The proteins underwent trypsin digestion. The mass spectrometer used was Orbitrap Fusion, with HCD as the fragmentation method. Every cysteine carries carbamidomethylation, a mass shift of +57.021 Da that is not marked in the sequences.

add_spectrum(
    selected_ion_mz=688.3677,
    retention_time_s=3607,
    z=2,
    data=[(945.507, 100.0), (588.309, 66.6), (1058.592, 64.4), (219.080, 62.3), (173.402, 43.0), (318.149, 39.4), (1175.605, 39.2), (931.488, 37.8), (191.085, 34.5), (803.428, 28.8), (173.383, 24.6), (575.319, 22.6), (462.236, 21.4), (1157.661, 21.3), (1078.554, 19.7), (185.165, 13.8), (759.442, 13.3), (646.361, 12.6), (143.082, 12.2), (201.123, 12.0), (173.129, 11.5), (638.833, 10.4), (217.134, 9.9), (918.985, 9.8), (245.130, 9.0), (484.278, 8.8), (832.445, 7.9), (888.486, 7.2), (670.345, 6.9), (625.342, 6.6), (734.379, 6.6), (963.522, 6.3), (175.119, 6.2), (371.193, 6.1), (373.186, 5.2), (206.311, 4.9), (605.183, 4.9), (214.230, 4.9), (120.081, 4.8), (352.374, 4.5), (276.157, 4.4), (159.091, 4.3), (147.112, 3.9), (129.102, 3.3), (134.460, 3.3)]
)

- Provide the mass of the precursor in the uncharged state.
  1374.721 Da, the result of (m/z minus 1.00728) times 2.

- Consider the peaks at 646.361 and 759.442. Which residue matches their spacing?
  Observed difference: 113.081. Matching residue: leucine or isoleucine (L/I). Residue mass: 113.084.

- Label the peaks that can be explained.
  147.112  y1
276.157  y2
462.236  y3
575.319  y4
646.361  y5
759.442  y6
888.486  y7
945.507  y8
1058.592  y9
1157.661  y10
219.080  b2
318.149  b3
129.102  y1-H2O
191.085  a2
371.193  internal-GELA
159.091  W immonium

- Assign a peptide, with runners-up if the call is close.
  SMVIGELALWEK
ID confidence: 99%

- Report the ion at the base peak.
  m/z 945.507 corresponds to y8, i.e. the last 8 residues (GELALWEK), charge 1+.

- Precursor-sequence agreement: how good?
  The error is -0.6 ppm, given a calculated m/z of 688.3681.

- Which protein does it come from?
  Cyclic pyranopterin monophosphate synthase (moaC, A0A0D8FXC7), residues 136 to 147.

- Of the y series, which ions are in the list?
  y1, y2, y3, y4, y5, y6, y7, y8, y9 and y10.